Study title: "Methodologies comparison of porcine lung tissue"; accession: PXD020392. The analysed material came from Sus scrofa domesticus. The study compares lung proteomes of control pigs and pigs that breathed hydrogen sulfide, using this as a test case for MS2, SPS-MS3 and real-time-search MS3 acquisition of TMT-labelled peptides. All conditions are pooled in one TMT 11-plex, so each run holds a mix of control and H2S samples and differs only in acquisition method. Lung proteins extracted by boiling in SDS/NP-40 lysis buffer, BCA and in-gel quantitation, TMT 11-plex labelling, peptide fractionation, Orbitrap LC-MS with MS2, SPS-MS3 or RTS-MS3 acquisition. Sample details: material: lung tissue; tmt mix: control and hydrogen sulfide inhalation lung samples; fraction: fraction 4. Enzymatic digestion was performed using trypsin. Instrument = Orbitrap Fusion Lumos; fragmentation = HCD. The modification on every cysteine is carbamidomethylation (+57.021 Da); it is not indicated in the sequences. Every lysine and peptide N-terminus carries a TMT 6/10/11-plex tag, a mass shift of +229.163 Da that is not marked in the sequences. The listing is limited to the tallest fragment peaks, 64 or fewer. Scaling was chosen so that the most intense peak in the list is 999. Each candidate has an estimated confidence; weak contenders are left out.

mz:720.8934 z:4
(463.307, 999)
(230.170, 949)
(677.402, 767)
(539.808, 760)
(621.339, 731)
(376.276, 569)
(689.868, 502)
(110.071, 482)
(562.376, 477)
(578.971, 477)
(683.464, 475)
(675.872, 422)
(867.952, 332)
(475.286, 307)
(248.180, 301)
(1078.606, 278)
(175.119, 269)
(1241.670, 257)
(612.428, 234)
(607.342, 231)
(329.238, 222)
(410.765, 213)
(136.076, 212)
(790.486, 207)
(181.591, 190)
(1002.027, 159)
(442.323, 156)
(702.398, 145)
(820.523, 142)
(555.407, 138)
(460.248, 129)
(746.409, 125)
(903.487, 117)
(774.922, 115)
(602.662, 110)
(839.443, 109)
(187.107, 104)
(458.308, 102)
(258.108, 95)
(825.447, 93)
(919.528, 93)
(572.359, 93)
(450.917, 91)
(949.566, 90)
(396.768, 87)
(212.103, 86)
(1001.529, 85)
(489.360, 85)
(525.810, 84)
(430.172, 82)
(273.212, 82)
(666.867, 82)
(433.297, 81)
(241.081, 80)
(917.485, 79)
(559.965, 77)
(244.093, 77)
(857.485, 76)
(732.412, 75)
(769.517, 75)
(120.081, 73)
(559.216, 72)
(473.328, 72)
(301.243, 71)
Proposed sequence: VILGAHEEYHLGEGVQEIDVSK
Conf.: 99%
Modified residues: only the fixed ones | Formula: C123[13C]8H208N30[15N]2O40 | Calculated mass: 2879.5435 Da | Error: +0.4 ppm | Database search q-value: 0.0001 | Residues the ladder does not order: none
Labelled peaks: 376.28 is y1 +K | 463.31 is y2 +S | 562.38 is y3 +V | 677.40 is y4 +D | 790.49 is y5 +I | 919.53 is y6 +E | 666.87 is y10 2+ | 329.24 is b1 +V | 442.32 is b2 +I | 555.41 is b3 +L | 612.43 is b4 +G | 683.46 is b5 +A | 820.52 is b6 +H | 410.77 is b6 2+ | 949.57 is b7 +E | 475.29 is b7 2+ | 1078.61 is b8 +E | 539.81 is b8 2+ | 1241.67 is b9 +Y | 621.34 is b9 2+ | 689.87 is b10 2+ +H | 460.25 is b10 3+ | 746.41 is b11 2+ +L | 774.92 is b12 2+ +G | 839.44 is b13 2+ +E | 559.97 is b13 3+ | 867.95 is b14 2+ +G | 578.97 is b14 3+ | 917.49 is b15 2+ +V | 301.24 is a1 | 187.11 is int. VS | 244.09 is int. GEG | 258.11 is int. QE | 430.17 is int. EYH | 559.22 is int. HEEY | 110.07 is H immonium | 136.08 is Y immonium | 230.17 is tag ion